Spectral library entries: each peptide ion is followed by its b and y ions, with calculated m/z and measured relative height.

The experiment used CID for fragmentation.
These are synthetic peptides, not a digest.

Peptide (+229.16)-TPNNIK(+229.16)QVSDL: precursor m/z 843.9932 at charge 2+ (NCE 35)
<peaks>
331.218	8 b1+
542.314	2 b3+
561.288	1 y5+
563.853	5 b6++
627.882	20 b7++
630.361	1 y9++
656.357	2 b4+
677.416	19 b8++
678.888	9 y10++
720.932	9 b9++
769.441	11 b5+
778.446	100 b10++
918.546	6 y6+
1031.630	3 y7+
1145.673	10 y8+
1356.768	12 y10+
</peaks>

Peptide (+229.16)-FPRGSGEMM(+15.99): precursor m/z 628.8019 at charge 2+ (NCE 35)
<peaks>
297.094	8 y2+
344.211	2 b4++
377.239	31 b1+
387.727	1 b5++
416.237	7 b6++
426.136	3 y3+
440.686	2 y8++
474.291	5 b2+
480.759	100 b7++
483.158	4 y4+
546.279	91 b8++
570.190	4 y5+
687.414	2 b4+
880.365	42 y8+
960.510	10 b7+
1091.551	14 b8+
</peaks>

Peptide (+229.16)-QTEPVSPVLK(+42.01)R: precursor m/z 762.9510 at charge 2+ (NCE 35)
<peaks>
327.719	5 y5++
345.224	6 y2+
358.229	36 b1+
458.309	6 y3+
459.276	24 b2+
584.340	3 y10++
588.319	100 b3+
654.430	16 y5+
675.895	28 b10++
685.372	17 b4+
741.462	53 y6+
784.440	17 b5+
840.530	2 y7+
871.472	16 b6+
937.583	76 y8+
1066.625	25 y9+
1067.593	44 b8+
1167.673	16 y10+
1180.677	6 b9+
1350.783	6 b10+
</peaks>